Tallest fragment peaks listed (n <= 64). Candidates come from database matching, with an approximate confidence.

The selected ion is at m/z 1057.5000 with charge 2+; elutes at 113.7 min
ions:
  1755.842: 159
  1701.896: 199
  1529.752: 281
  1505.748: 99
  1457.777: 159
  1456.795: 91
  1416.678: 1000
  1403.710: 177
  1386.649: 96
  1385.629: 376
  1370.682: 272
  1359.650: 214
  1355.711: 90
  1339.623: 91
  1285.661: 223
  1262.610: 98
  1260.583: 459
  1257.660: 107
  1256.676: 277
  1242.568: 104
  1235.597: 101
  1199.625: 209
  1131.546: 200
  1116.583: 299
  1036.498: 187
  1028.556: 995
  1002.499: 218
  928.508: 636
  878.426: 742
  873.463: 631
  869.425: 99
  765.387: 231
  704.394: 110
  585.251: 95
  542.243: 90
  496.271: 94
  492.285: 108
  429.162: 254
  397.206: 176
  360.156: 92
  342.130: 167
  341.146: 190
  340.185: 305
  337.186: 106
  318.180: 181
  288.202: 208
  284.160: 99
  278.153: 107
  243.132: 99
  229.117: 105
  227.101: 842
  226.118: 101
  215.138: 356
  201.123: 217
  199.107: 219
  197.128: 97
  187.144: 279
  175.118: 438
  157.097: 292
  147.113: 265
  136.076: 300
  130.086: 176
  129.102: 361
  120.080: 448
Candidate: [Carbamyl]-LSDPELGVEEEPFHTIMK
Conf.: 0.99
Modifications: carbamylation on the N-terminus
Precursor mass error: -8.7 ppm
Bonds covered: 12 of 17
From protein: Condensin complex subunit 1 (NCAPD2, Q15021)
Location: 1174-1191
Observed mass: 2112.985 Da
Stretches of unproven order: S2-D3, P4-E5, P12-H14, T15-I16
Assignments:
1416.678 → y12
227.101 → int. PE
878.426 → y15 2+
873.463 → y7
1260.583 → y10
120.080 → immonium F
129.102 → a1
215.138 → int. TI
340.185 → int. PEL
157.097 → b1
1529.752 → y13
187.144 → int. TI-CO
147.113 → y1
429.162 → int. SDPE
765.387 → y13 2+
199.107 → int. PE-CO
1002.499 → y8
201.123 → int. VE-CO
1359.650 → y11
1131.546 → y9
341.146 → b3-H2O
130.086 → y1-NH3
397.206 → int. PELG
342.130 → int. DPE
1755.842 → y15
492.285 → y4
278.153 → y2
229.117 → int. VE
1242.568 → y10-H2O
226.118 → b2-H2O
869.425 → y15-H2O 2+
243.132 → int. EL
197.128 → int. TI-H2O
585.251 → b5
496.271 → int. PELGV

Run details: Organism(s): Homo sapiens. Digestion enzyme: trypsin. Ions fragmented via HCD.